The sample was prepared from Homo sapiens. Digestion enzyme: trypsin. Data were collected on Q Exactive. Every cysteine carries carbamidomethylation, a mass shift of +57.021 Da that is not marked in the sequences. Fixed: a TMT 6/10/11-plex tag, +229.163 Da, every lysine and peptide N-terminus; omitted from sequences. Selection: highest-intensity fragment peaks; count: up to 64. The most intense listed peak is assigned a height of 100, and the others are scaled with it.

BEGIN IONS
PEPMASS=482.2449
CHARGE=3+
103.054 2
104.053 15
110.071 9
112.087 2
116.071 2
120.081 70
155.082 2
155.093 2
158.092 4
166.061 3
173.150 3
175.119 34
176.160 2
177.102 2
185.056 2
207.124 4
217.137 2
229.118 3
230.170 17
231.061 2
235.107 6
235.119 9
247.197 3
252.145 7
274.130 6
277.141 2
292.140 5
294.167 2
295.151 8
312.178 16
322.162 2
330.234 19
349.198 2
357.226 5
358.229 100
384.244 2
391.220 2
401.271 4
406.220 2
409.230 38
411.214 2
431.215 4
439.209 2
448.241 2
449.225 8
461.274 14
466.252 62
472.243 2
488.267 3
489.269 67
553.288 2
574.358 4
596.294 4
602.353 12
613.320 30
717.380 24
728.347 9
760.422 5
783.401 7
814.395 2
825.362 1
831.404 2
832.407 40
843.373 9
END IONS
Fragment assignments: 175.119 (y1 +R), 312.178 (y2 +H), 409.230 (y3 +P), 466.252 (y4 +G), 613.320 (y5 +F), 728.347 (y6 +D), 843.373 (y7 +D), 358.229 (b1 +Q), 489.269 (b2 +M), 602.353 (b3 +L), 717.380 (b4 +D), 832.407 (b5 +D), 158.092 (y1-NH3), 294.167 (y2-H2O), 295.151 (y2-NH3), 391.220 (y3-H2O), 448.241 (y4-H2O), 449.225 (y4-NH3), 596.294 (y5-NH3), 825.362 (y7-H2O), 472.243 (b2-NH3), 814.395 (b5-H2O), 330.234 (a1), 461.274 (a2), 574.358 (a3), 155.082 (GP internal), 207.124 (PH-CO internal), 229.118 (LD internal), 231.061 (DD internal), 235.119 (PH internal), 292.140 (GPH internal), 439.209 (FGPH internal), 104.053 (immonium M), 110.071 (immonium H), 112.087 (immonium R-NH3), 120.081 (immonium F), 230.170 (tag ion)
Rank 1: QMLDDFGPHR, confident
Mods: only the fixed ones
Explained intensity: 89%
Bond coverage: 9 of 9
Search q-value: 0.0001
From protein: Uroporphyrinogen decarboxylase (UROD, P06132)